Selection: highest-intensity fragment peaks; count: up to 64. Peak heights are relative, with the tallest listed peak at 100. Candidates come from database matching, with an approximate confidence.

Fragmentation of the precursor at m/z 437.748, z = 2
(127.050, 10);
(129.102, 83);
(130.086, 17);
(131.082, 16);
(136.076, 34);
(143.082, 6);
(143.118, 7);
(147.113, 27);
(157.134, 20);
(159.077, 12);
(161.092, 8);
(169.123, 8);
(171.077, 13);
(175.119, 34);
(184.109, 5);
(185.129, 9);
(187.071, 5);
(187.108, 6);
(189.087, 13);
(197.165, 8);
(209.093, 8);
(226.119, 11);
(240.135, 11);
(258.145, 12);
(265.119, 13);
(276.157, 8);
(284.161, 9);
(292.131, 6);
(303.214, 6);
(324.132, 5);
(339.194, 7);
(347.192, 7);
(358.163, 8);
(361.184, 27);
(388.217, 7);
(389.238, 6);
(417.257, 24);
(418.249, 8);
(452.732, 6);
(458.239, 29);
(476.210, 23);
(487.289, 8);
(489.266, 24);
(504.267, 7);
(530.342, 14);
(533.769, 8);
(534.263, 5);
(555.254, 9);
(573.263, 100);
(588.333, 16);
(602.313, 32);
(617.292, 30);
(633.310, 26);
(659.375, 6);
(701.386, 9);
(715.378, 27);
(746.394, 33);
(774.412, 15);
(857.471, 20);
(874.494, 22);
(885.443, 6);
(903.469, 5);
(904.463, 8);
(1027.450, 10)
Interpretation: KIEDLEK
Est. probability: 0.60
Alternatives: LKEDLEK (0.30)
Neutral mass: 873.481 Da
Fragment matches, taking the likeliest candidate: y1 at 147.113, y2 at 276.157, y3 at 389.238, y4 at 504.267, y5 at 633.310, y6 at 746.394, y1-18 at 129.102, y1-17 at 130.086, y2-18 at 258.145, precursor at 874.494

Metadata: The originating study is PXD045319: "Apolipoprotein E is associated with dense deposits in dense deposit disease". The biological material was derived from Homo sapiens. Experimental condition: material: laser-microdissected glomeruli (FFPE kidney biopsy). Protein digestion was performed with trypsin.